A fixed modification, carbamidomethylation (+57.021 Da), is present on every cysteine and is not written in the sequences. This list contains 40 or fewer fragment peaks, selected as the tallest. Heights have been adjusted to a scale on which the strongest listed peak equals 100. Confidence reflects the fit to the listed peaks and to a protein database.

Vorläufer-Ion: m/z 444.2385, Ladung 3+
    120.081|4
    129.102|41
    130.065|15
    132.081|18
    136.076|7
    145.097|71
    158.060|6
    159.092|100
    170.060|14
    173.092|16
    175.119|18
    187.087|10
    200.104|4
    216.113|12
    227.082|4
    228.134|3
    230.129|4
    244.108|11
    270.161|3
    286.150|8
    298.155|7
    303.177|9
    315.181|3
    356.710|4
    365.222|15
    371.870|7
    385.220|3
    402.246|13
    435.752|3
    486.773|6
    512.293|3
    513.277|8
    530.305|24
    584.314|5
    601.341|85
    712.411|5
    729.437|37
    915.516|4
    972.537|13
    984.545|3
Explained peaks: 175.12 is y1 +R, 303.18 is y2 +Q, 402.25 is y3 +V, 530.31 is y4 +Q, 601.34 is y5 +A, 729.44 is y6 +K, 365.22 is y6++, 915.52 is y7 +W, 972.54 is y8 +G, 486.77 is y8++, 173.09 is b2 +TA, 286.15 is y2-NH3, 385.22 is y3-NH3, 512.29 is y4-H2O, 513.28 is y4-NH3, 584.31 is y5-NH3, 712.41 is y6-NH3, 356.71 is y6-NH3++, 145.10 is a2, 200.10 is int AQ, 216.11 is int WG-CO, 228.13 is int QV, 244.11 is int WG, 315.18 is int WK, 159.09 is imm. W
Potential peptides:
1. TAWGWKAQVQR: 0.99
Modifications: none
Formula: C61H91N19O15
Calculated monoisotopic mass: 1329.6942 Da
Bond coverage: 9 of 10

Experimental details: Fragmentation was done with HCD. No biological sample was used; the peptides were synthesised.